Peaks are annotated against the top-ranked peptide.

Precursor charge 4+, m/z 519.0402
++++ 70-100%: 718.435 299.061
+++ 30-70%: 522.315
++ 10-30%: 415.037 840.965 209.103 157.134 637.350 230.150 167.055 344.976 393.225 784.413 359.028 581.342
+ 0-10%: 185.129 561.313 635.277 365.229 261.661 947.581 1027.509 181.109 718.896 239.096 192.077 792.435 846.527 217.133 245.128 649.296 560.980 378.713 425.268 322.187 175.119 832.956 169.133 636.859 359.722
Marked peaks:
175.119 → y1
522.315 → y4
261.661 → y4(2+)
718.435 → y6
359.722 → y6(2+)
846.527 → y7
947.581 → y8
581.342 → y10(2+)
792.435 → y13(2+)
840.965 → y14(2+)
560.980 → y14(3+)
185.129 → b2
393.225 → b4
637.350 → b6
784.413 → b7
1027.509 → b9
636.859 → y11-NH3(2+)
157.134 → a2
365.229 → a4
181.109 → int. AH-CO
209.103 → int. AH
217.133 → int. PF-CO
230.150 → int. TK
245.128 → int. PF
322.187 → int. LAH
561.313 → y14(3+) 13C
Sequence: ALAHPFFQDVTKPVPHLR
Estimated confidence: 99%
Alternative assignments: none found
Bonds covered: 12 of 17
From protein: Cyclin-dependent kinase 2 (CDK2, P24941)
Residues: 280-297
Organism: Homo sapiens
Measured neutral mass: 2072.132 Da
Order not fixed by the main ion series: A1-L2, A3-H4, P13-V14, P15-L17

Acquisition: The sample under study is from Homo sapiens. Fragmentation = HCD.